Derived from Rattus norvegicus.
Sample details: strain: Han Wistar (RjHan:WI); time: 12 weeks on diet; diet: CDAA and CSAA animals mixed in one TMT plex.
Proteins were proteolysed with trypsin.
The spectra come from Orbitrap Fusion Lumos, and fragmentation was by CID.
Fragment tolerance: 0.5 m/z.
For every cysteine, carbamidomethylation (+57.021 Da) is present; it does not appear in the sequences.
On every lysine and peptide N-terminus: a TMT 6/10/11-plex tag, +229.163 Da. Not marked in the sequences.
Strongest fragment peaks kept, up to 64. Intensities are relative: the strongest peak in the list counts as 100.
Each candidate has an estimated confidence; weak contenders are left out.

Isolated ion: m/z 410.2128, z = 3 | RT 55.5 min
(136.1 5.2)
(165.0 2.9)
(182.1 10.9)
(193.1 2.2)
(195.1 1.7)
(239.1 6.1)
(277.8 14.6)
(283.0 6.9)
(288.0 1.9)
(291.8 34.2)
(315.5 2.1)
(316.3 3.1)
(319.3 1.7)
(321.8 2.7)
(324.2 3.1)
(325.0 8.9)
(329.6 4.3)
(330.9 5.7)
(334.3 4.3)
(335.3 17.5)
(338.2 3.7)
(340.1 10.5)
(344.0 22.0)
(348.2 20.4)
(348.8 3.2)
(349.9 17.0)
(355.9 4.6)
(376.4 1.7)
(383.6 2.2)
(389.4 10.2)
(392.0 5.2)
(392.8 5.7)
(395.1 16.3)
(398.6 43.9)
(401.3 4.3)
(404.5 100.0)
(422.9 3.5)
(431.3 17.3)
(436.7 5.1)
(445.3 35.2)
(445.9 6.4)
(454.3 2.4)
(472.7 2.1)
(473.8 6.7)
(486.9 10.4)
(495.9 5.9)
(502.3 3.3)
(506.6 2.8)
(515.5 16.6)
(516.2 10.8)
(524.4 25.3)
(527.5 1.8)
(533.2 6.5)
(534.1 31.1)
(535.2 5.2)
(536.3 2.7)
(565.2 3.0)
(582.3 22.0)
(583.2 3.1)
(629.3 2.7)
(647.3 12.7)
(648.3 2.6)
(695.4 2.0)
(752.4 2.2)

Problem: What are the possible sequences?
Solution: TNHIGHTGY - 99%

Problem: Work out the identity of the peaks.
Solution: 182.1 = y1 +Y; 340.1 = y3 +TG; 534.1 = y5 +GH; 647.3 = y6 +I; 324.2 = y6^2; 392.8 = y7^2 +H; 582.3 = b3 +TNH; 291.8 = b3^2; 695.4 = b4 +I; 348.2 = b4^2; 752.4 = b5 +G; 495.9 = b7^2 +HT; 524.4 = b8^2 +G; 349.9 = b8^3; 629.3 = y6-H2O; 565.2 = b3-NH3; 486.9 = b7-H2O^2; 515.5 = b8-H2O^2; 445.3 = b2 or b6^2; 404.5 = p-H2O^3; 136.1 = Imm-Y; 535.2 = y5 isotope; 583.2 = b3 isotope; 648.3 = y6 isotope

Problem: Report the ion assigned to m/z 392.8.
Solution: m/z 392.8 is y7^2: the last 7 residues (HIGHTGY), charge 2+.